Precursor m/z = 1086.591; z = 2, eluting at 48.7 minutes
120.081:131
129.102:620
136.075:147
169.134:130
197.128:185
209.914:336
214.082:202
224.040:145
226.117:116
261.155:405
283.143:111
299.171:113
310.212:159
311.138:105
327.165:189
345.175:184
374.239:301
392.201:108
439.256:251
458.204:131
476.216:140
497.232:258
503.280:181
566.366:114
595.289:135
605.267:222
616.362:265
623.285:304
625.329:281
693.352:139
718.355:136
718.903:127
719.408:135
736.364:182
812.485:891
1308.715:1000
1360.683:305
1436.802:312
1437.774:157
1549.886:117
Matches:
* GSSLMFIKPGDQVPVLELNK - 99%
Formula: C98H162N24O29S | Monoisotopic mass: 2171.1660 Da | Cleavages seen: 10 of 19 | Precursor neutral mass: 2171.167 Da
Peak assignments:
| m/z | ion |
|---|---|
| 120.081 | immonium F |
| 129.102 | y1-H2O |
| 169.134 | internal-VP-CO |
| 197.128 | internal-VP |
| 214.082 | b3-H2O |
| 261.155 | y2 |
| 310.212 | internal-PVL |
| 327.165 | b4-H2O |
| 345.175 | b4 |
| 374.239 | y3 |
| 392.201 | internal-LMF |
| 439.256 | internal-PVLE |
| 458.204 | b5-H2O |
| 476.216 | b5 |
| 497.232 | internal-PGDQV |
| 503.280 | y4 |
| 595.289 | a6 |
| 605.267 | b6-H2O |
| 616.362 | y5 |
| 623.285 | b6 |
| 718.355 | b7-H2O |
| 718.903 | y13^2 |
| 719.408 | y13^2 M+1 |
| 736.364 | b7 |
| 812.485 | y7 |
| 1308.715 | y12 |
| 1360.683 | b13 |
| 1436.802 | y13 |
| 1549.886 | y14 |

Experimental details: Cleaved with trypsin. Instrument of acquisition: Q Exactive HF.